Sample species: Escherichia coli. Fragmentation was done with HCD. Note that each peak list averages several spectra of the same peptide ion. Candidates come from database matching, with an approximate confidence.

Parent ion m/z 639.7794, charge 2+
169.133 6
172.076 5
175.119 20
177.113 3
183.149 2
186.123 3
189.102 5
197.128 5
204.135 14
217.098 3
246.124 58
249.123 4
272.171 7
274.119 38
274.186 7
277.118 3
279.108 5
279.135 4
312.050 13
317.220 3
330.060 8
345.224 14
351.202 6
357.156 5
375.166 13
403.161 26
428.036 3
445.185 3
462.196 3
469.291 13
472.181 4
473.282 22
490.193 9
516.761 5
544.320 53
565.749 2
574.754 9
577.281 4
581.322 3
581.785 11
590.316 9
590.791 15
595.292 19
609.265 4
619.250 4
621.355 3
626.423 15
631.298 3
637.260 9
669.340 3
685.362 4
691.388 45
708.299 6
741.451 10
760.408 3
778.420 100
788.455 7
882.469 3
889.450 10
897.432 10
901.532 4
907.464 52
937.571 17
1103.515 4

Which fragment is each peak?
* 175.119 = y1 +R
* 274.186 = y2 +V
* 345.224 = y3 +A
* 473.282 = y4 +Q
* 544.320 = y5 +A
* 691.388 = y6 +F
* 778.420 = y7 +S
* 907.464 = y8 +E
* 760.408 = y7-H2O
* 889.450 = y8-H2O
* 274.119 = b3-H3PO4
* 403.161 = b4-H3PO4
* 490.193 = b5-H3PO4
* 637.260 = b6-H3PO4
* 708.299 = b7-H3PO4
* 590.791 = parent-H3PO4²⁺
* 249.123 = internal FE-CO
* 277.118 = internal FE

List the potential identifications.
GS[Phospho]FESFAQAVR (prob. 99%)

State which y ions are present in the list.
y1, y2, y3, y4, y5, y6, y7 and y8.

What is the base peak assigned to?
The identity of the m/z 778.420 peak is y7: the last 7 residues (SFAQAVR), charge 1+.

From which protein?
Galactitol 1-phosphate 5-dehydrogenase (gatD, P0A9S3), residues 321 to 331.

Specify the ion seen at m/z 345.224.
That peak, m/z 345.224, is y3: the last 3 residues (AVR), charge 1+.